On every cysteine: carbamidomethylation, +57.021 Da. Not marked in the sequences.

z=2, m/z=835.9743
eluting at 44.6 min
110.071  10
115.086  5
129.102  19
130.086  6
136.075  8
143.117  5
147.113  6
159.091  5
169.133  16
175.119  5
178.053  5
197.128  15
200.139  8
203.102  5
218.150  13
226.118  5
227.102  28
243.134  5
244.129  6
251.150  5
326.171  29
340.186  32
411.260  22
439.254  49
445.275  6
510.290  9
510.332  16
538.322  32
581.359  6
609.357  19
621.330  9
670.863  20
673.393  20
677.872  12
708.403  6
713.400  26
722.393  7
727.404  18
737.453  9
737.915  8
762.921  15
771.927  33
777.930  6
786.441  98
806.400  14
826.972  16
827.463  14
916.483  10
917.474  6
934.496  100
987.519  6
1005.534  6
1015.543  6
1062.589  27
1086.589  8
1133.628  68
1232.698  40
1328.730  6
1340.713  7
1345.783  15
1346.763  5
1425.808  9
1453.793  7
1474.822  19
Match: VPELVAKPELQNIAK with a sodium ion in place of a proton (+21.982 Da); the site is not settled
Estimated confidence: probable
Other candidates: n/a
Measured neutral mass: 1669.934 Da
Fragment ions:
110.071  10 "unknown"
115.086  5 "unknown"
129.102  19 "y(1)-H2O"
130.086  6 "y(1)-NH3"
136.075  8 "unknown"
143.117  5 "unknown"
147.113  6 "y(1)"
159.091  5 "unknown"
169.133  16 "a(2)"
175.119  5 "unknown"
178.053  5 "unknown"
197.128  15 "b(2)"
200.139  8 "y(2)-H2O"
203.102  5 "unknown"
218.150  13 "y(2)"
226.118  5 "unknown"
227.102  28 "internal PE"
243.134  5 "internal EL"
244.129  6 "unknown"
251.150  5 "unknown"
326.171  29 "b(3)"
340.186  32 "internal PEL"
411.260  22 "a(4)"
439.254  49 "b(4)"
445.275  6 "y(4)"
510.290  9 "internal PELVA"
510.332  16 "unknown"
538.322  32 "b(5)"
581.359  6 "unknown"
609.357  19 "b(6)"
621.330  9 "unknown"
670.863  20 "b(12)++"
673.393  20 "y(12)++"
677.872  12 "unknown"
708.403  6 "unknown"
713.400  26 "unknown"
722.393  7 "unknown"
727.404  18 "b(13)++"
737.453  9 "b(7)"
737.915  8 "y(13)++"
762.921  15 "b(14)++"
771.927  33 "unknown"
777.930  6 "y(14)-NH3++"
786.441  98 "y(14)++"
806.400  14 "unknown"
826.972  16 "p-H2O++"
827.463  14 "p-NH3++"
916.483  10 "y(8)-H2O"
917.474  6 "y(8)-NH3"
934.496  100 "y(8)"
987.519  6 "unknown"
1005.534  6 "unknown"
1015.543  6 "unknown"
1062.589  27 "y(9)"
1086.589  8 "unknown"
1133.628  68 "y(10)"
1232.698  40 "y(11)"
1328.730  6 "unknown"
1340.713  7 "b(12)"
1345.783  15 "y(12)"
1346.763  5 "unknown"
1425.808  9 "a(13)"
1453.793  7 "b(13)"
1474.822  19 "y(13)"

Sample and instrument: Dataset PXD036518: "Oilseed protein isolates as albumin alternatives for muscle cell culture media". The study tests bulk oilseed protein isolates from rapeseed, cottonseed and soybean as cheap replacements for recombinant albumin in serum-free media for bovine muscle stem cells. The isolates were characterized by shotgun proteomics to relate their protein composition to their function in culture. Sample conditions: organism: Brassica napus; material: rapeseed protein isolate; extract: alkaline extraction, acid precipitation, soluble at pH 7.2, ultrafiltration 3 kDa. Protein cleavage by trypsin. MS/MS on Orbitrap Exploris 480, fragmentation by HCD.